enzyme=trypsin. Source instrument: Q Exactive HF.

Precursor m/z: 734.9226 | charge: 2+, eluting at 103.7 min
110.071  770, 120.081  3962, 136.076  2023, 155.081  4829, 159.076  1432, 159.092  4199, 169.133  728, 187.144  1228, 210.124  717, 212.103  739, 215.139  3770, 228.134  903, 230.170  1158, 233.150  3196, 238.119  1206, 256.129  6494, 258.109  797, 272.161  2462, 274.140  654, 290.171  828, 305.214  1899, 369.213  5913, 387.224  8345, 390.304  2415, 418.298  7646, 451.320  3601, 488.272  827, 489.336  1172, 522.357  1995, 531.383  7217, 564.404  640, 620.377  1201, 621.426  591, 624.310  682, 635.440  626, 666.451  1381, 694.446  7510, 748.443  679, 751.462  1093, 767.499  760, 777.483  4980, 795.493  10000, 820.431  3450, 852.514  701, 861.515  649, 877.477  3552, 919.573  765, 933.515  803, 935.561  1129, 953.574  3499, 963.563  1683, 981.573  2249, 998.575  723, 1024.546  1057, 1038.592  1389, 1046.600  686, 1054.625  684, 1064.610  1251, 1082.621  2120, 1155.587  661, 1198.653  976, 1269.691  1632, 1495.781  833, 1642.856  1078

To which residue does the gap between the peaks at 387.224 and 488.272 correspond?
The distance between the peaks is 101.048, which fits the residue mass of threonine (T), 101.048.

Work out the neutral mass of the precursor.
Computed: 1467.831 Da. Method: (m/z − 1.00728) × 2.

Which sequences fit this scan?
[TMTpro]-ILYTWTPGTL
Confidence in the match: 0.99
Close rivals: none

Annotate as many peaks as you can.
136.076 (immonium Y) | 155.081 (PG internal) | 159.076 (GT internal) | 159.092 (immonium W) | 215.139 (y2-H2O) | 233.150 (y2) | 238.119 (TPG-H2O internal) | 256.129 (TPG internal) | 272.161 (y3-H2O) | 290.171 (y3) | 305.214 (tag ion) | 369.213 (y4-H2O) | 387.224 (y4) | 390.304 (a1) | 418.298 (b1) | 488.272 (y5) | 531.383 (b2) | 666.451 (a3) | 694.446 (b3) | 767.499 (a4) | 777.483 (b4-H2O) | 795.493 (b4) | 953.574 (a5) | 963.563 (b5-H2O) | 981.573 (b5) | 1054.625 (a6) | 1064.610 (b6-H2O) | 1082.621 (b6)